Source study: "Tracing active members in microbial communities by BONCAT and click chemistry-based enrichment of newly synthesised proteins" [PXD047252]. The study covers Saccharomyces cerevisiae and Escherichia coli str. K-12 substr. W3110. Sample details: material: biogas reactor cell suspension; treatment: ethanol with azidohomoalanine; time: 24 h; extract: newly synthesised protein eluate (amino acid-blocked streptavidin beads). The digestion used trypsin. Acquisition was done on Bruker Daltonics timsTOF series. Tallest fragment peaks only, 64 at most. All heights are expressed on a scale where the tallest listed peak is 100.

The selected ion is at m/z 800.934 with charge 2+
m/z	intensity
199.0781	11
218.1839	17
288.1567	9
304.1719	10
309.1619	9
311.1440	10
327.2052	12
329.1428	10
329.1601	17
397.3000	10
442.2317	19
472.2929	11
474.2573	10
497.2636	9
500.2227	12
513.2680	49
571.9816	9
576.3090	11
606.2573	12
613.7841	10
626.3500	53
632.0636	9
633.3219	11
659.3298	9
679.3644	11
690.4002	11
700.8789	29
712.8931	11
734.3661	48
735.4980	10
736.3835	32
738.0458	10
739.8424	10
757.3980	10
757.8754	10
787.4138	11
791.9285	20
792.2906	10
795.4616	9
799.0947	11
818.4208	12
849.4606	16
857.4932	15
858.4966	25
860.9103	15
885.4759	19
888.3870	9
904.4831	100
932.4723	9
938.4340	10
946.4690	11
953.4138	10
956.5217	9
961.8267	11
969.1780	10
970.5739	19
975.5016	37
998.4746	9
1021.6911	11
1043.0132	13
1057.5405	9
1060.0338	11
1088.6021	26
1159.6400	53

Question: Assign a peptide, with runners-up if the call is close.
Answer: NVDLALAGITITDER
Confidence: 99%

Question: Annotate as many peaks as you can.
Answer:
mz,ion
904.4831,y_8
626.3500,b_6
1159.6400,y_11
513.2680,b_5
734.3661,y_6
975.5016,y_9
1088.6021,y_10
791.9285,prec-H2O++
442.2317,b_4
633.3219,y_5
679.3644,b_7-H2O
329.1428,b_3

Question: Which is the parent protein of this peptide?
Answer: Glutamine-binding periplasmic protein (glnH, P0AEQ5, Escherichia coli), residues 83 to 97.

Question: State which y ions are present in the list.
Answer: y5, y6, y8, y9, y10 and y11.

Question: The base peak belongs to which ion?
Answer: The ion at m/z 904.4831 is y_8, corresponding to the last 8 residues (GITITDER), charge 1+.